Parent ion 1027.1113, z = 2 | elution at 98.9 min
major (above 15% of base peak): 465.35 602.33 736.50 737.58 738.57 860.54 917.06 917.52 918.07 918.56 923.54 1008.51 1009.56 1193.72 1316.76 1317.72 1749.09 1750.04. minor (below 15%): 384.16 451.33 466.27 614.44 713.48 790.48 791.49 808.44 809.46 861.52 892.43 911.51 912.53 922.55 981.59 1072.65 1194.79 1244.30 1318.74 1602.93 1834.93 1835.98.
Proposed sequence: (itraq8)-K(itraq8)PFPDFVYK(itraq8), secure
Elemental formula: C79[13C]21H153N20[15N]3O22 | Precursor error: -4.7 ppm | Cleavages seen: 6 of 8 | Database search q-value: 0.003 | Protein: Dihydropyrimidinase-related protein 2 (DPYSL2, Q16555) | Species: Homo sapiens | Observed mass: 2052.208 Da | Residues the ladder does not order: P2-F3, P4-D5
Labelled peaks:
b1 737.58
y8 1316.76
y8 13C 1317.72
y4 860.54
b5 1193.72
b1 13C 738.57
y4 13C 861.52
y3 713.48
y2 614.44
b8 1602.93
b5 13C 1194.79
y6 1072.65
b3 981.59
y1 451.33

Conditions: The biological source of the sample is Homo sapiens. Experimental condition: material: brain frontal lobe extract; clinical group: non-dementia postmortem; extract: streptavidin affinity capture eluate with biotinylated somatostatin peptide baits; mixed baits: SST28, SST14, SST14Δ7–10 control. The proteins had been digested by trypsin. Instrument used: Orbitrap Fusion ETD. Fragmentation used: CID. Fragments were measured at unit resolution, so match them within 0.5 m/z.